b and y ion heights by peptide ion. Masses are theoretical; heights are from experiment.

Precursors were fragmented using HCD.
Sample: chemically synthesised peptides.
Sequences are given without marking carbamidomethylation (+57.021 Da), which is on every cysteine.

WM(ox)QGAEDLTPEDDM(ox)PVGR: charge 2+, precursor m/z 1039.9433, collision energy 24
1031.446/1.000 <y_9>
1132.494/0.200 <y_10>
1048.440/0.160 <b_9>
334.122/0.107 <b_2>
873.386/0.080 <y_16++>
947.393/0.080 <b_8>
1360.605/0.080 <y_12>
232.140/0.067 <y_2>
428.262/0.067 <y_4>
575.297/0.067 <y_5>
834.309/0.067 <b_7>
1245.578/0.067 <y_11>
1617.706/0.067 <y_15>
719.282/0.053 <b_6>
1489.647/0.053 <y_13>
1745.765/0.053 <y_16>
462.181/0.040 <b_3>
590.239/0.040 <b_5>
690.324/0.040 <y_6>
805.351/0.040 <y_7>
519.202/0.027 <b_4>
1560.685/0.027 <y_14>
1504.590/0.013 <b_13>

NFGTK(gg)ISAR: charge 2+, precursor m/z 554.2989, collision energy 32
846.479/1.000 <y_7>
446.272/0.220 <y_4>
789.458/0.190 <y_6>
333.188/0.180 <y_3>
688.410/0.180 <y_5>
262.119/0.140 <b_2>
497.277/0.130 <y_8++>
423.743/0.070 <y_7++>
175.119/0.060 <y_1>
395.233/0.050 <y_6++>
993.548/0.050 <y_8>
246.156/0.040 <y_2>
319.140/0.030 <b_3>
344.709/0.020 <y_5++>

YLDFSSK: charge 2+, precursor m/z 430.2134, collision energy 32
583.272/1.000 <y_5>
696.356/0.567 <y_6>
321.177/0.541 <y_3>
468.245/0.487 <y_4>
234.145/0.432 <y_2>
147.113/0.162 <y_1>
277.155/0.081 <b_2>
392.182/0.027 <b_3>

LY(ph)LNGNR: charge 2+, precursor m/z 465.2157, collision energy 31
573.310/1.000 <y_5>
357.121/0.640 <b_2>
816.340/0.620 <y_6>
460.226/0.410 <y_4>
346.183/0.170 <y_3>
175.119/0.160 <y_1>
470.205/0.070 <b_3>
289.162/0.020 <y_2>

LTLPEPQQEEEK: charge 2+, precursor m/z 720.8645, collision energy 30
1113.506/1.000 <y_9>
887.411/0.850 <y_7>
557.257/0.820 <y_9++>
613.799/0.350 <y_10++>
444.209/0.250 <y_7++>
215.139/0.180 <b_2>
1016.453/0.090 <y_8>
1226.590/0.080 <y_10>
662.299/0.050 <y_5>
276.155/0.040 <y_2>
147.113/0.030 <y_1>
534.241/0.030 <y_4>
405.198/0.020 <y_3>
554.318/0.020 <b_5>
790.358/0.020 <y_6>
1327.638/0.020 <y_11>
508.730/0.010 <y_8++>

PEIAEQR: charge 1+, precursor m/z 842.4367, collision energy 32
303.178/1.000 <y_2>
616.341/0.760 <y_5>
227.103/0.680 <b_2>
175.119/0.530 <y_1>
340.187/0.470 <b_3>
540.266/0.350 <b_5>
411.224/0.270 <b_4>
668.325/0.190 <b_6>

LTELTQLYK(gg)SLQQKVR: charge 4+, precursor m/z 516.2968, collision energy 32
632.362/1.000 <y_9++>
688.904/0.800 <y_10++>
803.457/0.740 <y_12++>
215.139/0.550 <b_2>
550.830/0.520 <y_8++>
858.516/0.380 <y_7>
859.999/0.350 <y_13++>
752.933/0.310 <y_11++>
429.761/0.200 <y_7++>
658.399/0.200 <y_5>
530.341/0.170 <y_4>
175.119/0.150 <y_1>
344.182/0.140 <b_3>
402.282/0.110 <y_3>
771.484/0.110 <y_6>
1100.653/0.110 <y_8>
535.974/0.100 <y_12+++>
274.187/0.090 <y_2>
421.910/0.070 <y_9+++>
1263.717/0.070 <y_9>
686.372/0.050 <b_6>
924.521/0.050 <y_14++>
329.703/0.040 <y_5++>
558.313/0.040 <b_5>
573.669/0.040 <y_13+++>
1376.801/0.040 <y_10>
457.266/0.030 <b_4>
459.605/0.030 <y_10+++>
650.365/0.030 <y_15+++>
386.245/0.020 <y_6++>

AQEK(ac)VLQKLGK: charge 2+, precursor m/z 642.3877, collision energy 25
542.840/1.000 <y_9++>
1084.672/0.930 <y_9>
204.134/0.880 <y_2>
686.456/0.880 <y_6>
1080.641/0.740 <b_9>
785.524/0.690 <y_7>
200.103/0.670 <b_2>
955.630/0.510 <y_8>
598.320/0.500 <b_5>
499.251/0.450 <b_4>
573.372/0.440 <y_5>
317.218/0.430 <y_3>
445.313/0.430 <y_4>
606.869/0.380 <y_10++>
711.404/0.300 <b_6>
1137.663/0.300 <b_10>
147.113/0.290 <y_1>
839.462/0.250 <b_7>
329.146/0.240 <b_3>
478.319/0.160 <y_8++>
484.282/0.130 <b_8++>
967.557/0.120 <b_8>
569.335/0.080 <b_10++>
540.824/0.030 <b_9++>

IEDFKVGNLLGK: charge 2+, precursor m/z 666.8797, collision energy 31
1090.625/1.000 <y_10>
204.134/0.550 <y_2>
243.134/0.540 <b_2>
358.161/0.410 <b_3>
828.530/0.380 <y_8>
610.338/0.360 <y_11++>
317.218/0.350 <y_3>
975.599/0.320 <y_9>
1219.668/0.290 <y_11>
545.816/0.240 <y_10++>
488.303/0.230 <y_9++>
147.113/0.220 <y_1>
505.229/0.140 <b_4>
1016.541/0.130 <b_9>
430.302/0.090 <y_4>
1129.625/0.080 <b_10>
903.457/0.060 <b_8>
414.769/0.040 <y_8++>
1186.647/0.040 <b_11>

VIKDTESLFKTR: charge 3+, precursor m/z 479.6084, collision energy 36
551.330/1.000 <y_4>
1096.563/0.760 <y_9>
751.446/0.750 <y_6>
612.833/0.590 <y_10++>
276.167/0.570 <y_2>
981.536/0.560 <y_8>
404.262/0.550 <y_3>
175.119/0.350 <y_1>
880.489/0.340 <y_7>
664.414/0.300 <y_5>
548.785/0.250 <y_9++>
491.272/0.170 <y_8++>
213.160/0.110 <b_2>
376.227/0.110 <y_6++>
332.711/0.030 <y_5++>
456.282/0.030 <b_4>